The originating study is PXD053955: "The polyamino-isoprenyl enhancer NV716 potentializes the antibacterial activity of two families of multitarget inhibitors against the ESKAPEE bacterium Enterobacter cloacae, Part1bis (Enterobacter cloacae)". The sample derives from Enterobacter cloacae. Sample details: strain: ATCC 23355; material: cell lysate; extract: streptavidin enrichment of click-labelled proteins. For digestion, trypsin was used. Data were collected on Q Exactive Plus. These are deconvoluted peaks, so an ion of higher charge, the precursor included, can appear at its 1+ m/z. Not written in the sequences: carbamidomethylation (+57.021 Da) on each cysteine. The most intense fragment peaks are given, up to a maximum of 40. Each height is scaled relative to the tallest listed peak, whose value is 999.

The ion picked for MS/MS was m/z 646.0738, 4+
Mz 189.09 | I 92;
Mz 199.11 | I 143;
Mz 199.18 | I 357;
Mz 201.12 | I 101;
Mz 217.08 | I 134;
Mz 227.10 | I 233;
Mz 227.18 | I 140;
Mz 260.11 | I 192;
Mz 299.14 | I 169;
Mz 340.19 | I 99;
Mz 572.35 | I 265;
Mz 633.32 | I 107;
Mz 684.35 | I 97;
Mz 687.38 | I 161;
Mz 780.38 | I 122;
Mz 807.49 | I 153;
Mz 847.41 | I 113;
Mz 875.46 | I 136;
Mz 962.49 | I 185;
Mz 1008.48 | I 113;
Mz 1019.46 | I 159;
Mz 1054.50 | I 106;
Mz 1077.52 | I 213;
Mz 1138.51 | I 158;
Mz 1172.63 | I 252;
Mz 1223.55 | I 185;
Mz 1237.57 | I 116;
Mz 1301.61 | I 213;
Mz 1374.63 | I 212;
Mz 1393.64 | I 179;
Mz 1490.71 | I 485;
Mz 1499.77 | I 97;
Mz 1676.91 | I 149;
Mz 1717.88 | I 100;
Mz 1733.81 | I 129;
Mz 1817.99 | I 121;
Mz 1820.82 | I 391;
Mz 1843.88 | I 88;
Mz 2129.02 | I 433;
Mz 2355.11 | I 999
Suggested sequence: ILPELGDDKAIDSHDSSTN(+0.98)GLINR (90%)
Chemical formula: C108H177N31O42
Theoretical neutral mass: 2580.2667 Da
Explained intensity: 52%
Species: Enterobacter cloacae
Observed mass: 2580.266 Da
Ion assignments: 189.09 -> internal-ST, 199.11 -> internal-PE-CO, 199.18 -> a2, 217.08 -> internal-TN(+0.98), 227.10 -> internal-PE, 227.18 -> b2, 340.19 -> internal-LPE, 572.35 -> y5, 684.35 -> b13++, 687.38 -> y6, 875.46 -> y8, 962.49 -> y9, 1008.48 -> y19++, 1077.52 -> y10, 1301.61 -> y12, 1843.88 -> y17, 2129.02 -> y20, 2355.11 -> y22